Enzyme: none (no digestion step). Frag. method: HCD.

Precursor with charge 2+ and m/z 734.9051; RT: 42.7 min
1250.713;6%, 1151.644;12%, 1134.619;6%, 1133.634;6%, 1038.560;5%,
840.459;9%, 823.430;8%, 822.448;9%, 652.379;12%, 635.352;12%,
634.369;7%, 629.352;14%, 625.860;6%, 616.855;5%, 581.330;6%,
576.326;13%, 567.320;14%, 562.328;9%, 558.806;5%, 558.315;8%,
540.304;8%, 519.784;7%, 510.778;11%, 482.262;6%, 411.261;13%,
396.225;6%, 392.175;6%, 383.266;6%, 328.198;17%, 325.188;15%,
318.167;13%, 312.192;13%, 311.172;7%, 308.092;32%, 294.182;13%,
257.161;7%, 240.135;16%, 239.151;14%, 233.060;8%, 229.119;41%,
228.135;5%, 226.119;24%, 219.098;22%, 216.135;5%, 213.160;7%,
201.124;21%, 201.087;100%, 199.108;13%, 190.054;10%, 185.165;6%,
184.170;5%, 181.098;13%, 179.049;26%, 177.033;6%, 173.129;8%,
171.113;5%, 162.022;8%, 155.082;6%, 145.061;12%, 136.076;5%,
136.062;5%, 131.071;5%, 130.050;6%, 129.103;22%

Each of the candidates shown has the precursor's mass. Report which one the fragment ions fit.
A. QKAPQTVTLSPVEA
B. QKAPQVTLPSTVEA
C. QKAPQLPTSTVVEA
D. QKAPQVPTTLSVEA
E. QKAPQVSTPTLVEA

Selected: E, QKAPQVSTPTLVEA. Count of matched b and y ions: 8 for A, 9 for B, 8 for C, 9 for D and 13 for E.

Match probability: 0.99
Assigned peaks: 171.113 int. TP-CO, 181.098 int. TP-H2O, 185.165 int. LV-CO, 199.108 int. TP, 201.087 y2-H2O, 201.124 int. VE-CO, 213.160 int. LV, 219.098 y2, 226.119 int. PQ, 228.135 int. QV, 229.119 int. VE, 239.151 b2-H2O, 240.135 b2-NH3, 257.161 b2, 294.182 int. PTL-H2O, 311.172 b3-NH3, 312.192 int. PTL, 318.167 y3, 325.188 int. PQV, 328.198 b3, 396.225 int. APQV, 411.261 int. PTLV, 510.778 b10-H2O++, 519.784 b10++, 540.304 int. PTLVE, 567.320 b11-H2O++, 576.326 b11++, 616.855 b12-H2O++, 625.860 b12++, 629.352 y6, 634.369 b6-H2O, 635.352 b6-NH3, 652.379 b6, 822.448 b8-H2O, 823.430 b8-NH3, 840.459 b8, 1038.560 b10, 1133.634 b11-H2O, 1134.619 b11-NH3, 1151.644 b11, 1250.713 b12